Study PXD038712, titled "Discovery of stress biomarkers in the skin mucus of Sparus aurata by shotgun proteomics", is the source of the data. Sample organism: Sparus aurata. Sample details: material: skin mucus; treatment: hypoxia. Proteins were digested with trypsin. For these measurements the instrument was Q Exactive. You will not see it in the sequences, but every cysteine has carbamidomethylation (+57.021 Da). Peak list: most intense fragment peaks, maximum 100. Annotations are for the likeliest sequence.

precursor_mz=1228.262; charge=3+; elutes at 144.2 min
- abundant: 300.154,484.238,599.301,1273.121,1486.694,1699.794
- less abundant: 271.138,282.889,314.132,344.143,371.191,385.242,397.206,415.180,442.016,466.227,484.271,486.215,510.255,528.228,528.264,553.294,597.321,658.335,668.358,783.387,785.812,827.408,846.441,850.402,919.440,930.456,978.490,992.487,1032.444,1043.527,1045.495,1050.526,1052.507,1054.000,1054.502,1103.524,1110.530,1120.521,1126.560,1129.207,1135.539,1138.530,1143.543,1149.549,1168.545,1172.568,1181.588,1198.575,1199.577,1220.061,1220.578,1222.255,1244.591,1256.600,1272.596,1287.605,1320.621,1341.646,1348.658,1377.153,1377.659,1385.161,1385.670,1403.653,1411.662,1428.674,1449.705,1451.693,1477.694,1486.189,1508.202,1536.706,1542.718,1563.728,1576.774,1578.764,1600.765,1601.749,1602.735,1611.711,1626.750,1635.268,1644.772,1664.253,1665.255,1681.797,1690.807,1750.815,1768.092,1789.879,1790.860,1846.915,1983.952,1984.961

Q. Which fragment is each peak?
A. y3 (397.206); y4 (484.238); y5 (597.321); y6 (668.358); y7 (783.387); y8 (930.456); y9 (1043.527); y10 (1172.568); y11 (1287.605); y14 (1602.735); y15 (1699.794); y15²⁺ (850.402); y19²⁺ (1054.000); y20²⁺ (1103.524); y23²⁺ (1273.121); y24²⁺ (1341.646); y25²⁺ (1385.161); y26²⁺ (1428.674); y27²⁺ (1486.189); y28²⁺ (1542.718); b3 (300.154); b5 (528.264); b6 (599.301); b8 (827.408); b11 (1138.530); b13 (1348.658); b14 (1477.694); b15 (1576.774); b16 (1690.807); b17 (1789.879); b18 (1846.915); b19 (1983.952); b19²⁺ (992.487); b23²⁺ (1198.575); b25²⁺ (1320.621); b26²⁺ (1377.153); b28²⁺ (1508.202); y4-H2O (466.227); y15-H2O (1681.797); y19-NH3²⁺ (1045.495); y30-H2O²⁺ (1626.750); b5-H2O (510.255); b11-H2O (1120.521); b31-NH3²⁺ (1635.268); a11 (1110.530); a14 (1449.705); parent-H2O³⁺ (1222.255); int. NVG (271.138); int. PSE (314.132); int. DLD (344.143); int. DLDA (415.180); int. PSEVD (528.228); int. PIEVN (553.294); y19²⁺ M+1 (1054.502); b26²⁺ M+1 (1377.659); y25²⁺ M+1 (1385.670); y27²⁺ M+1 (1486.694); b19 M+1 (1984.961)

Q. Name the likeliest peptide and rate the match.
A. ALDLDALDSSHPIEVNVGHPSEVDEIFDAISYSK
Match probability: 0.99